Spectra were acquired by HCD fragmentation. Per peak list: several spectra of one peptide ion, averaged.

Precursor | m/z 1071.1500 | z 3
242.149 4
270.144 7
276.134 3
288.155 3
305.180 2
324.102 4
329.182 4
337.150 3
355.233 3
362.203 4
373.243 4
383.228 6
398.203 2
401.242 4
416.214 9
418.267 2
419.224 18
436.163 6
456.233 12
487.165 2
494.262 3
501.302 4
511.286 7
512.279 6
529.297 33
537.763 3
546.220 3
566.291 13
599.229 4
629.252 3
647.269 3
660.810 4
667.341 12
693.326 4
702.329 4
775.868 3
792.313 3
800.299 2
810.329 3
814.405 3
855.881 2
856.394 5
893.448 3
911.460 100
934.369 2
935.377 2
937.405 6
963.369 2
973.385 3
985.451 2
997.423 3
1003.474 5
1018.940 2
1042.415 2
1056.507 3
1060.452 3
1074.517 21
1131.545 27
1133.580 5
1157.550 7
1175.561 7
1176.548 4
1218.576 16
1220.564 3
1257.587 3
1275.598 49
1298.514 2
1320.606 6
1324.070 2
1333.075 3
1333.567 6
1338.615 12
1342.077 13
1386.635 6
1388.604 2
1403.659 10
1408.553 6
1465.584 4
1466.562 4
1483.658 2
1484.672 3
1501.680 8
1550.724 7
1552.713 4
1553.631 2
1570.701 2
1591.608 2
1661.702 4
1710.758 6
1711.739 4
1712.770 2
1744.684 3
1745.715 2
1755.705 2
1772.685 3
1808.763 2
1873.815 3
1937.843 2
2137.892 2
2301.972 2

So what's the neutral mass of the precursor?
Taking the proton mass 1.00728 off the m/z and then multiplying by 3 gives 3210.428 Da.

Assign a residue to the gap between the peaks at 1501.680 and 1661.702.
Taking the difference yields 160.022, in agreement with cysteine (C) with carbamidomethylation, residue mass 160.031.

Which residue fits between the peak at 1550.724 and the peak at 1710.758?
Measured gap 160.034 versus residue mass 160.031: a match to cysteine (C) with carbamidomethylation.

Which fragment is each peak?
911.46 -> y9 | 1275.60 -> y13 | 529.30 -> b5 | 1131.55 -> y11 | 1074.52 -> b10 | 419.22 -> y5 | 1218.58 -> y12 | 1342.08 -> y24^2+ | 566.29 -> y6 | 456.23 -> y9^2+ | 667.34 -> y7 | 1338.62 -> b12 | 1403.66 -> y14 | 416.21 -> int. SSLQ | 1501.68 -> b13 | 511.29 -> b5-H2O | 270.14 -> b3-H2O | 1175.56 -> b11 | 1550.72 -> y15 | 1157.55 -> b11-H2O | 1333.57 -> y24-NH3^2+ | 383.23 -> b4-H2O | 436.16 -> int. C(+57.02)FQ | 1710.76 -> y16 | 1320.61 -> b12-H2O | 937.41 -> y17^2+ | 512.28 -> b5-NH3 | 1386.64 -> y14-NH3 | 856.39 -> b8 | 1003.47 -> b9 | 329.18 -> int. SLQ | 501.30 -> a5 | 702.33 -> y14^2+ | 401.24 -> b4 | 362.20 -> y4 | 599.23 -> int. YC(+57.02)FQ | 1661.70 -> b14 | 1176.55 -> b11 isotope | 242.15 -> int. LQ | 324.10 -> int. YC(+57.02) | 373.24 -> a4 | 693.33 -> y14-H2O^2+ | 1711.74 -> y16 isotope | 1333.08 -> y24-H2O^2+ | 288.16 -> b3 | 1056.51 -> b10-H2O | 546.22 -> int. PDDFA | 893.45 -> y9-H2O | 647.27 -> int. PDDFAT | 1873.82 -> y17 | 775.87 -> y15^2+ | 814.41 -> y8 | 537.76 -> y10^2+ | 276.13 -> int. FQ | 1060.45 -> y19-H2O^2+ | 1257.59 -> y13-H2O | 1484.67 -> b13-NH3 | 2137.89 -> b19 | 487.17 -> int. YYC(+57.02) | 1483.66 -> b13-H2O | 305.18 -> y3 | 855.88 -> y16^2+ | 1712.77 -> y16 2nd isotope | 1808.76 -> b15 | 985.45 -> b9-H2O | 1018.94 -> y18^2+

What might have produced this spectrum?
ISSLQPDDFATYYC(+57.02)FQGSGYPFTFGGGTK [0.99]

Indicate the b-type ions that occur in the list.
b3, b4, b5, b8, b9, b10, b11, b12, b13, b14, b15 and b19.

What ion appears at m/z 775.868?
m/z 775.868 is identified as y15^2+, representing the last 15 residues (FQGSGYPFTFGGGTK), charge 2+.